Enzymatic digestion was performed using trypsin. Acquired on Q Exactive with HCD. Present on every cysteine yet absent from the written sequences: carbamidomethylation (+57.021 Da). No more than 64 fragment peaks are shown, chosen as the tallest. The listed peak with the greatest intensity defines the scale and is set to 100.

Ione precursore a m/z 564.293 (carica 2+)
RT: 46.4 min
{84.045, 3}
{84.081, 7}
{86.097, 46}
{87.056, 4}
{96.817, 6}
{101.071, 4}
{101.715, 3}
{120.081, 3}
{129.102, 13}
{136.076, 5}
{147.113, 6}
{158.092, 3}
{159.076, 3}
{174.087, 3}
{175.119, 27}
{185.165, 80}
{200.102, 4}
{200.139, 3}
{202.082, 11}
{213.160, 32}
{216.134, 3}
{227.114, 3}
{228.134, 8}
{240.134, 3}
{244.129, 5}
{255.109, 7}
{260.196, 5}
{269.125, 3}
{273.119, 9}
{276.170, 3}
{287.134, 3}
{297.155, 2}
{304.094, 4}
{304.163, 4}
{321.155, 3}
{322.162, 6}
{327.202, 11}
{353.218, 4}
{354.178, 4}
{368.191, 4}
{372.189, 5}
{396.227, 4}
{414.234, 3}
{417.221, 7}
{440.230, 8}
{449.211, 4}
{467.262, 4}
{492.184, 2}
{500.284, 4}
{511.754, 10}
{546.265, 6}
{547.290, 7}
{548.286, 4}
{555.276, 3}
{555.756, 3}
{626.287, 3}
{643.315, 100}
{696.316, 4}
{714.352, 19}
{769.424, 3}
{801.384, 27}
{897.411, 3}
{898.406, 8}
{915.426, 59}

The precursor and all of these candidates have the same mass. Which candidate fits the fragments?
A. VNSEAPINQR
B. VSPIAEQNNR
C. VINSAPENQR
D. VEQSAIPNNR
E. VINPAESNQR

It is C, VINSAPENQR. Series b and y, matched ions: 2 for A, 1 for B, 11 for C, 1 for D and 6 for E.

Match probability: 0.99
Matched peaks:
175.12 y1
417.22 y3
546.27 y4
643.32 y5
322.16 y5^2
714.35 y6
801.38 y7
915.43 y8
213.16 b2
327.20 b3
414.23 b4
158.09 y1-17
626.29 y5-17
897.41 y8-18
898.41 y8-17
449.21 y8-18^2
396.23 b4-18
467.26 b5-18
185.17 a2
159.08 int. SA
174.09 int. NS-28
200.14 int. IN-28
202.08 int. NS
228.13 int. IN
255.11 int. NSA-18
273.12 int. NSA
84.05 immonium E-18
86.10 immonium L/I
87.06 immonium N
101.07 immonium Q